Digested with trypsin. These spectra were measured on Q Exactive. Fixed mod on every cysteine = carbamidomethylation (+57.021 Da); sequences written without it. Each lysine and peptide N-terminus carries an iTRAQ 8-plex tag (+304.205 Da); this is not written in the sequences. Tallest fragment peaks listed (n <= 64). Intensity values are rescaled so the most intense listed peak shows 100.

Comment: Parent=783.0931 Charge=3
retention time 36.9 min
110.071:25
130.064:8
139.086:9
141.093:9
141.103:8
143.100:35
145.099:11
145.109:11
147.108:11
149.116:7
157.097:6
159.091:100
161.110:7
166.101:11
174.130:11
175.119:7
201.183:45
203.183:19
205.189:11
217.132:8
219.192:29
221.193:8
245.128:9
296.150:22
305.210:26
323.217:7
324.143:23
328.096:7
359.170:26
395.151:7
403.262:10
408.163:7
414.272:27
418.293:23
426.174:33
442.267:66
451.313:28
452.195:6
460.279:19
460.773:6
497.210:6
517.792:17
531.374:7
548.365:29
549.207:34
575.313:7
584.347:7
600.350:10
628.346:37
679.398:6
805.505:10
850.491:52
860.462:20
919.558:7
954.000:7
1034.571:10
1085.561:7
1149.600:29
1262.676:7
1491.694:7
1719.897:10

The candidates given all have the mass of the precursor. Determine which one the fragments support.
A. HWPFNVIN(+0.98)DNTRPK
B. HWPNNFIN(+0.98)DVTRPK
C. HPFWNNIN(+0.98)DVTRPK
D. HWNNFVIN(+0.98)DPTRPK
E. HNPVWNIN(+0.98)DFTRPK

A, that is, HWPFNVIN(+0.98)DNTRPK. A count of matched b and y ions gives 14 for A, 7 for B, 5 for C, 7 for D and 5 for E.

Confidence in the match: 0.99
Annotated peaks:
* 110.071 = immonium H
* 159.091 = immonium W
* 217.132 = int(PF-CO)
* 245.128 = int(PF)
* 305.210 = cleaved tag
* 359.170 = int(PFN)
* 403.262 = y(4)++
* 414.272 = a(1)+
* 442.267 = b(1)+
* 451.313 = y(1)+
* 460.279 = y(5)++
* 517.792 = y(6)++
* 548.365 = y(2)+
* 575.313 = y(7)++
* 600.350 = a(2)+
* 628.346 = b(2)+
* 805.505 = y(4)+
* 860.462 = y(12)++
* 919.558 = y(5)+
* 1034.571 = y(6)+
* 1085.561 = b(6)+
* 1149.600 = y(7)+
* 1262.676 = y(8)+
* 1719.897 = y(12)+